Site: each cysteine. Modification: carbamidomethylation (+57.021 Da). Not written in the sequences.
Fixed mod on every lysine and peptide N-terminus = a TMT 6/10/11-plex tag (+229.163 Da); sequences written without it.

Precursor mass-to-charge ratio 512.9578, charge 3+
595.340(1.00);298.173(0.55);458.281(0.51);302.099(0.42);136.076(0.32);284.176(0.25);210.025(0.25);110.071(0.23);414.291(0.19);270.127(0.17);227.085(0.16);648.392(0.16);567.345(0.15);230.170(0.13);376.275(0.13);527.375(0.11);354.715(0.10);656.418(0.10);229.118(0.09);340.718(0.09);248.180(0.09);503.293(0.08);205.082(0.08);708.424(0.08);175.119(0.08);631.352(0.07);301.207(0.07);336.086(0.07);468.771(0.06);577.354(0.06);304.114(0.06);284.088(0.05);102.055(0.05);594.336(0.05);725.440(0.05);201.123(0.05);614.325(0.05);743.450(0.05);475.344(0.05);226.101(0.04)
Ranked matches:
1. ALIESYQNLTR | very strong
Mods: only the fixed ones; Calculated monoisotopic mass: 1535.8510 Da; Precursor mass error: +0.3 ppm; Explained intensity: 21%; Bond coverage: 8 of 10; Residues whose order the peaks leave open: N8-T10
Fragment assignments: 102.06: immonium E; 136.08: immonium Y; 175.12: y1+; 230.17: tag ion; 301.21: b1+; 414.29: b2+; 503.29: y4+; 527.38: b3+; 614.33: y5-NH3+; 631.35: y5+; 656.42: b4+; 725.44: b5-H2O+; 743.45: b5+

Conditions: The sample material stems from Homo sapiens. Conditions of this sample: material: esophageal biopsy; multiplexed: Barrett's esophagus, paired adjacent normal and non-Barrett's control biopsies. Proteins were proteolysed with trypsin. Measured on Q Exactive HF-X. Processing: isotope clusters collapsed and converted to charge 1; other peaks left as measured.